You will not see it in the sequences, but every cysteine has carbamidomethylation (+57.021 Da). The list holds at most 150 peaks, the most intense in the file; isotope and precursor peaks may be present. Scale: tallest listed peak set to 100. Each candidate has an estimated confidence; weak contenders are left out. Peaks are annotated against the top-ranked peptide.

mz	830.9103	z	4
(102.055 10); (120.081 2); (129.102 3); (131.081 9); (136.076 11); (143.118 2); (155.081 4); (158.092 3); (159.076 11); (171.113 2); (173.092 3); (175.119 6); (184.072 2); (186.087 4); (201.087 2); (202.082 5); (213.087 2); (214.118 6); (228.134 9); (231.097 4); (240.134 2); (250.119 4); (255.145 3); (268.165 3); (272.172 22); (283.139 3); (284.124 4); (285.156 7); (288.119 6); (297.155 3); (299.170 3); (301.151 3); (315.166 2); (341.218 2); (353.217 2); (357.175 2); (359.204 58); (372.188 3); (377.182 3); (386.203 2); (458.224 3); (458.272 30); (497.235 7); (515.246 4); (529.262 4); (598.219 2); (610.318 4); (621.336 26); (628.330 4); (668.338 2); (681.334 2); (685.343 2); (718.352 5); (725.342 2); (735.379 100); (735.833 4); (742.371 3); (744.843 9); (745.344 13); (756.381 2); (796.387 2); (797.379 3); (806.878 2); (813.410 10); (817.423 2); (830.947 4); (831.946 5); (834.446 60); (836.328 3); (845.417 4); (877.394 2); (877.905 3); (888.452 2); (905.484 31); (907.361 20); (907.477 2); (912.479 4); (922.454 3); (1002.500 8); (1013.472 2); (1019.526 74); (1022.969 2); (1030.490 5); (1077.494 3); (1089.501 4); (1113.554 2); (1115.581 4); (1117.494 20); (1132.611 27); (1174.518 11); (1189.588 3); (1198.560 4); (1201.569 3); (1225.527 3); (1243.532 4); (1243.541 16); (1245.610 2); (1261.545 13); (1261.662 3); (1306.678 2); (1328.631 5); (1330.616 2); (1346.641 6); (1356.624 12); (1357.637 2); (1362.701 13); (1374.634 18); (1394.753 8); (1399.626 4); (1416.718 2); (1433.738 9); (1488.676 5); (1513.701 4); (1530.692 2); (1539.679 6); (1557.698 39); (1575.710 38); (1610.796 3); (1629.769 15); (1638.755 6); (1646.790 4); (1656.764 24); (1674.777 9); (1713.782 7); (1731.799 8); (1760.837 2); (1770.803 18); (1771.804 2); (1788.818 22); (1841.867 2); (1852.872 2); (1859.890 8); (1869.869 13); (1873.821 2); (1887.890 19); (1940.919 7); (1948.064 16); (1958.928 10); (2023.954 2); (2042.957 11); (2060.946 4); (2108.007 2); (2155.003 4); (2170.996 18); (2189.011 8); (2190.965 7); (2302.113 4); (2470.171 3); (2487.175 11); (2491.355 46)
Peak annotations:
175.119	y1 +R
272.172	y2 +P
359.204	y3 +S
458.272	y4 +V
621.336	y5 +Y
735.379	y6 +N
834.446	y7 +V
905.484	y8 +A
1019.526	y9 +N
1132.611	y10 +I
1261.662	y11 +E
1362.701	y12 +T
1433.738	y13 +A
159.076	b2 +SA
288.119	b3 +E
598.219	b5 +YM[Oxidation]
836.328	b7 +TH
907.361	b8 +A
1117.494	b10 +PL
1174.518	b11 +G
1261.545	b12 +S
1374.634	b13 +L
1488.676	b14 +N
744.843	b14^2+
1575.710	b15 +S
1674.777	b16 +V
1731.799	b17 +G
1788.818	b18 +G
1887.890	b19 +V
1958.928	b20 +A
1030.490	b21^2+ +T
2189.011	b22 +E
2302.113	b23 +I
2487.175	b25 +NA
158.092	y1-NH3
255.145	y2-NH3
718.352	y6-NH3
817.423	y7-NH3
888.452	y8-NH3
1002.500	y9-NH3
1115.581	y10-NH3
1416.718	y13-NH3
1243.541	b12-H2O
1356.624	b13-H2O
735.833	b14-H2O^2+
1557.698	b15-H2O
1656.764	b16-H2O
1713.782	b17-H2O
1770.803	b18-H2O
1869.869	b19-H2O
1940.919	b20-H2O
2042.957	b21-NH3
2170.996	b22-H2O
2470.171	b25-NH3
131.081	a2
1089.501	a10
1346.641	a13
1646.790	a16
1760.837	a18
1859.890	a19
143.118	int. LG-CO
155.081	int. AT-H2O
171.113	int. LG
173.092	int. AT
184.072	int. NS-H2O
186.087	int. NA
201.087	int. AE
202.082	int. NS
213.087	int. TE-H2O
214.118	int. VN
228.134	int. LN
231.097	int. TE
268.165	int. PLG
283.139	int. NSV-H2O
285.156	int. NAV
297.155	int. SLN-H2O
299.170	int. INA
301.151	int. NSV
315.166	int. SLN
357.175	int. EIN
372.188	int. GSLN
377.182	int. VNY
458.224	int. TEIN
102.055	imm. E
136.076	imm. Y
745.344	b14^2+ 13C
1357.637	b13-H2O 13C
1771.804	b18-H2O 13C
Best hit: SAEYM[Oxidation]THAPLGSLNSVGGVATEINAVNYVSPR
Estimated confidence: 99%
Could also be: none found
Mods: oxidation on M5
Elemental formula: C143H226N40O49S
Error: -0.7 ppm
Cleavages seen: 27 of 31
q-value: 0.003
Observed mass: 3319.612 Da
Order not fixed by the main ion series: S1-A2, Y4-M5, T6-H7, P9-L10

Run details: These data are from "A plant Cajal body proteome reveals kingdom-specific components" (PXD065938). Sample: Nicotiana benthamiana. Recorded for this sample: material: leaf nuclear fractions and isolated Cajal bodies; extract: fluorescence-activated sorted nuclei and particles, crosslink reversed; method: label-free, Orbitrap Exploris 480, top20 HCD; pooled peak list. The peptides result from digestion with trypsin. Note that fragments of known charge are reported as if singly charged.